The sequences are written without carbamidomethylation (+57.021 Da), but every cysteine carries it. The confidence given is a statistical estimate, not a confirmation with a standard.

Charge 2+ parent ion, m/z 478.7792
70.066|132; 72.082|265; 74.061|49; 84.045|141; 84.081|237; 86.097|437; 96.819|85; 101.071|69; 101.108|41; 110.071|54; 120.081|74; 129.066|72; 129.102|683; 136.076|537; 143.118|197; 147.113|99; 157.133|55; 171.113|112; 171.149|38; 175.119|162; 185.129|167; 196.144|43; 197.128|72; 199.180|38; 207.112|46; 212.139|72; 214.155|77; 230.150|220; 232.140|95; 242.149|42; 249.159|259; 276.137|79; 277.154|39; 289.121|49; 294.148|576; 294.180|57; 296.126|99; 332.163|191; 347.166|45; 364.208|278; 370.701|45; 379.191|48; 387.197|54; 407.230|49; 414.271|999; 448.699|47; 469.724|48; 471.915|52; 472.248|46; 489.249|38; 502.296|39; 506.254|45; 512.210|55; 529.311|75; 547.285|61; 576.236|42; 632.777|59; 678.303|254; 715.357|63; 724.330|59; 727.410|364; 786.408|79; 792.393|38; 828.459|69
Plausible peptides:
- KTPQDVLR (confidence 0.95)
Chemical formula: C41H73N13O13
Precursor error: -1.3 ppm
Backbone bonds with an ion: 4 of 7
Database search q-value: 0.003
Cleavage: one end was not made by the enzyme
Fragment matches:
- 70.066: P immonium
- 72.082: V immonium
- 74.061: T immonium
- 84.045: Q-NH3 immonium
- 84.081: K-NH3 immonium
- 86.097: L/I immonium
- 101.071: Q immonium
- 101.108: a1
- 175.119: y1
- 212.139: b2-H2O
- 230.150: b2
- 364.208: y6++
- 502.296: y4
- 727.410: y6
- 828.459: y7

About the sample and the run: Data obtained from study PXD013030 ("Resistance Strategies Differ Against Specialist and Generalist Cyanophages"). Enzymatic digestion was performed using trypsin. Tandem mass spectra were obtained on Q Exactive by means of HCD fragmentation.